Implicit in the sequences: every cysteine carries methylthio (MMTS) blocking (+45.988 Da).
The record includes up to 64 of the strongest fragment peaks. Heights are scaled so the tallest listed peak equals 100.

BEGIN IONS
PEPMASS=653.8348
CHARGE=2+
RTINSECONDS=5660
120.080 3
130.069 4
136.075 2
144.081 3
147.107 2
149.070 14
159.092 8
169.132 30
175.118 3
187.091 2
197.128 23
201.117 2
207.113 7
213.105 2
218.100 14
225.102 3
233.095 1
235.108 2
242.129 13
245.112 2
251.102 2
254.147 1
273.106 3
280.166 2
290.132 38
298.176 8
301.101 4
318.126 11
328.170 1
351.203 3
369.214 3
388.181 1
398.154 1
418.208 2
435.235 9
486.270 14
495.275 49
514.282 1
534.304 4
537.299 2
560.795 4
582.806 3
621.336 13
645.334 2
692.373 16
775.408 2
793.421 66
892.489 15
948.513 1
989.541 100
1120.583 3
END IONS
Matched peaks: [(989.541, "y_9+"), (793.421, "y_7+"), (495.275, "y_9++"), (290.132, "a_2+"), (169.132, "internal PV-CO"), (197.128, "internal PV"), (692.373, "y_6+"), (892.489, "y_8+"), (486.270, "y_9-H2O++"), (621.336, "y_5+"), (318.126, "b_2+"), (435.235, "y_3+"), (159.092, "Imm-W"), (298.176, "internal PVT"), (534.304, "y_4+"), (560.795, "y_10++"), (369.214, "internal PVTA"), (1120.583, "y_10+"), (175.118, "y_1+"), (136.075, "Imm-Y"), (418.208, "y_3-NH3+"), (280.166, "internal PVT-H2O"), (775.408, "y_7-H2O+"), (328.170, "internal MPV")]
Candidate: WMPVTASVPYR
Confidence: 0.99
Calculated monoisotopic mass: 1305.6540 Da; Bond coverage: 9 of 10; From protein: Venom allergen/ancylostoma secreted protein-like 12 (G4XWY0); Protein positions: 339-349; Taxon: Heligmosomoides polygyrus; Measured neutral mass: 1305.655 Da; Specificity: one end was not made by the enzyme

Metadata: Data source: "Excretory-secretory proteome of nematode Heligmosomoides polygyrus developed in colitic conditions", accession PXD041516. Biological source: Heligmosomoides polygyrus bakeri. Conditions of this sample: material: excretory-secretory products; time: L4 stage (6 days post infection). The digest was prepared with trypsin. MS used: LTQ Orbitrap Elite.